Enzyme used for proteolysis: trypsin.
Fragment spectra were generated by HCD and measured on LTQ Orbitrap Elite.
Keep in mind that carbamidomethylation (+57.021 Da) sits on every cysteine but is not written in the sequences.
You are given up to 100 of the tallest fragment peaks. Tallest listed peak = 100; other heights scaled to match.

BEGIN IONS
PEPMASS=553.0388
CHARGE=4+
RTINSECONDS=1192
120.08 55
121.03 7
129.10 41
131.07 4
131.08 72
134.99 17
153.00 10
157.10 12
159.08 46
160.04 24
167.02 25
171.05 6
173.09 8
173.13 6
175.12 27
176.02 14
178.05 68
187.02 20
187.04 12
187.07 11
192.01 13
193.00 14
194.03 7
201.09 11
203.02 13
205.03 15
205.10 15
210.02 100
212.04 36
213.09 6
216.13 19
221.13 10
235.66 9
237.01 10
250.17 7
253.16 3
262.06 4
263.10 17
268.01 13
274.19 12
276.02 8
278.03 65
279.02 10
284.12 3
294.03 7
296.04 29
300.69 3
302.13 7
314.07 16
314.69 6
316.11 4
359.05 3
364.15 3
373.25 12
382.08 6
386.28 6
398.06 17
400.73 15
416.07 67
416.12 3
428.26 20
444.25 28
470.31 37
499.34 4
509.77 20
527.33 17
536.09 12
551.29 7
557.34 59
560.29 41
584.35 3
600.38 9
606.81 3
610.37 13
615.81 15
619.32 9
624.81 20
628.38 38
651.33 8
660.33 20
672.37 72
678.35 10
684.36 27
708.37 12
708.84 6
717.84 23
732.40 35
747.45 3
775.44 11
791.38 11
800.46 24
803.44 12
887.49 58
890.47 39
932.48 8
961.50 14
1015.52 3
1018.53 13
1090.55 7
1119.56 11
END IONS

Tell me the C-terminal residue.
R, that is, arginine.

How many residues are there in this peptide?
Residues: 20.

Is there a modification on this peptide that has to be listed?
The answer is no.

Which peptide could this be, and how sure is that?
SALRVTFDAETMSKDSPVVR
Match probability: 99%

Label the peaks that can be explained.
131.08,a2
672.37,y6
557.34,y5
887.49,y8
120.08,imm(F)
159.08,b2
560.29,y10++
890.47,b8
628.38,b6
470.31,y4
444.25,y8++
684.36,y18+++
175.12,y1
800.46,y7
717.84,y13++
509.77,y9++
428.26,b4
624.81,y11++
660.33,y12++
216.13,SK internal
263.10,FD internal
527.33,b5
400.73,y7++
615.81,y11-H2O++
961.50,b9
1018.53,y9
610.37,b6-H2O
274.19,y2
373.25,y3
1119.56,y10
187.07,DA internal
775.44,b7
201.09,AE internal
791.38,y14++
235.66,y4++
600.38,a6
651.33,y12-H2O++
173.09,AE-CO internal
302.13,AET internal
551.29,y10-H2O++
1090.55,b10
708.84,y13-H2O++
314.69,b6++
316.11,DAE internal
499.34,a5
364.15,TFD internal
284.12,AET-H2O internal
747.45,a7